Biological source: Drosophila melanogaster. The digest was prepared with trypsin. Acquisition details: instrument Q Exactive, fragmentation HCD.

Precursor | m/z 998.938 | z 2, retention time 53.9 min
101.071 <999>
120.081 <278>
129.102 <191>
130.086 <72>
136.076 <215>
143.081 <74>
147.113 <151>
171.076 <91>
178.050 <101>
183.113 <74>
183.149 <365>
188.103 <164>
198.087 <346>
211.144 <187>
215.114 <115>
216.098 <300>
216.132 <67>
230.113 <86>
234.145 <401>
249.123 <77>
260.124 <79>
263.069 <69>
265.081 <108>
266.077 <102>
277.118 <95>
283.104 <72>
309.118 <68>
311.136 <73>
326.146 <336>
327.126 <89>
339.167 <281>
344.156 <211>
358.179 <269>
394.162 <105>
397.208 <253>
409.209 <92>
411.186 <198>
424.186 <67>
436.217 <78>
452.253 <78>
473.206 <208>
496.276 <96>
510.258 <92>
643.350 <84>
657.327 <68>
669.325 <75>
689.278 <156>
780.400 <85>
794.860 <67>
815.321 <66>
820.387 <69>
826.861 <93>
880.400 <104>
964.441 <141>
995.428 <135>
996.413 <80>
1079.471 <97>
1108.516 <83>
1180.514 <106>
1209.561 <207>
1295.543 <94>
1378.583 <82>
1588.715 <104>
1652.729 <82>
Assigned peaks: 183.113: b_2-18, 436.217: y_4, 880.400: y_8, 995.428: y_9, 1108.516: y_10, 1209.561: y_11
Leading candidate: VTEDEDVTLDLTDDSSSR
Estimated confidence: 90%
Chemical formula: C79H129N21O39 | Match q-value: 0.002 | Observed mass: 1995.861 Da